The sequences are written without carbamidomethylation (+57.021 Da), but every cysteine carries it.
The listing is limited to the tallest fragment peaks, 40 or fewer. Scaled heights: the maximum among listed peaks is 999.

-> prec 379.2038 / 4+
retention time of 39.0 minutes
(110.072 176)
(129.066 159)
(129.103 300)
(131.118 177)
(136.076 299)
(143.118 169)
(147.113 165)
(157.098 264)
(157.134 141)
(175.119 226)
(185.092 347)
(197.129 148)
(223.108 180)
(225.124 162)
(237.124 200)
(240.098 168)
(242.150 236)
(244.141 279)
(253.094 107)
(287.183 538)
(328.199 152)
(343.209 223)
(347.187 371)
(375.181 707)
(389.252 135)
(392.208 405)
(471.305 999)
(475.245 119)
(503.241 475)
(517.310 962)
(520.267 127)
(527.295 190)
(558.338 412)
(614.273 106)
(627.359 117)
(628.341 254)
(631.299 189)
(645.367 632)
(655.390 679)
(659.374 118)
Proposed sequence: RSMQQLDPSPARK - very high
Modifications: none; Elemental formula: C62H108N22O20S; Monoisotopic mass: 1512.7831 Da; Precursor mass error: +2.0 ppm; Cleavages seen: 8 of 12; From protein: Kinetochore-associated protein DSN1 homolog (DSN1, Q9H410); Protein positions: 323-335
Fragment matches:
147.113: y(1)
471.305: y(4)
558.338: y(5)
655.390: y(6)
328.199: y(6)++
244.141: b(2)
375.181: b(3)
503.241: b(4)
631.299: b(5)
129.103: y(1)-H2O
614.273: b(5)-NH3
347.187: a(3)
475.245: a(4)

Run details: The sample was prepared from Homo sapiens. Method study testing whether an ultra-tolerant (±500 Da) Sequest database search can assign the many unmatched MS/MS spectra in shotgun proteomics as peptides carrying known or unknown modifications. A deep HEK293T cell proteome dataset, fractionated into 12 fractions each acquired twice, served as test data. Recorded for this sample: strain: HEK293T; material: cells; method: Q Exactive, data-dependent MS/MS. Digestion enzyme: trypsin. Method used for fragmentation: HCD.